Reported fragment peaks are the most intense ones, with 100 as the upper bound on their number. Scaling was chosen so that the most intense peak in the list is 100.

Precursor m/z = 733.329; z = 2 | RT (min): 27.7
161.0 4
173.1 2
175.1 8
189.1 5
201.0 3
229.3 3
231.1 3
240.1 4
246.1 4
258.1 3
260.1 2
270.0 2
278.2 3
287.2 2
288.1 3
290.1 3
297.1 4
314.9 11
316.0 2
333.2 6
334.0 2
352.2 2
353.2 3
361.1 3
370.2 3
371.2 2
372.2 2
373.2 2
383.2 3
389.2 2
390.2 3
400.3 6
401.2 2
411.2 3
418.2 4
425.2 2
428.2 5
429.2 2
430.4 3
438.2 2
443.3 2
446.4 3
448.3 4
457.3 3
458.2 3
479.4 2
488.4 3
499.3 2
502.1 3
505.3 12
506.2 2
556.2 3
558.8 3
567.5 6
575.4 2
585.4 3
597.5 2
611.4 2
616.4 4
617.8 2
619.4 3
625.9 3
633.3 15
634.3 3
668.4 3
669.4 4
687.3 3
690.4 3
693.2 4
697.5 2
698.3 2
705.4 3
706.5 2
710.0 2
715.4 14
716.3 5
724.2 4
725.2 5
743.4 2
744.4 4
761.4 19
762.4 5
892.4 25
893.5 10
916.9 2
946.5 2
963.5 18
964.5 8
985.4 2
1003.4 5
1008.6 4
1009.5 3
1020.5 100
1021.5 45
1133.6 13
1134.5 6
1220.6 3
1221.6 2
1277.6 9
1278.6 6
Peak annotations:
175.1,y1
290.1,y2
448.3,y4
505.3,y5
633.3,y6
761.4,y7
892.4,y8
963.5,y9
1020.5,y10
1133.6,y11
1220.6,y12
1277.6,y13
189.1,b2
246.1,b3
333.2,b4
705.4,b8
743.4,y7-H2O
744.4,y7-NH3
946.5,y9-NH3
1003.4,y10-NH3
428.2,b5-H2O
556.2,b7-H2O
687.3,b8-H2O
161.0,a2
418.2,a5
506.2,y5 M+1
634.3,y6 M+1
762.4,y7 M+1
893.5,y8 M+1
964.5,y9 M+1
1021.5,y10 M+1
1134.5,y11 M+1
1221.6,y12 M+1
1278.6,y13 M+1
Possible peptides:
  GMGSIGAMQQGSADR (confident, 99%)
Mods: none
Chemical formula: C56H96N20O22S2
Intensity explained: 65%
Residues the ladder does not order: G1-M2, S12-A13

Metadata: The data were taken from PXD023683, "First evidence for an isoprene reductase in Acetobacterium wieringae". Enzyme used for proteolysis: trypsin. The spectra come from Orbitrap Fusion Lumos, and fragmentation was by HCD. The fragment scans are low resolution (about ±0.5 m/z).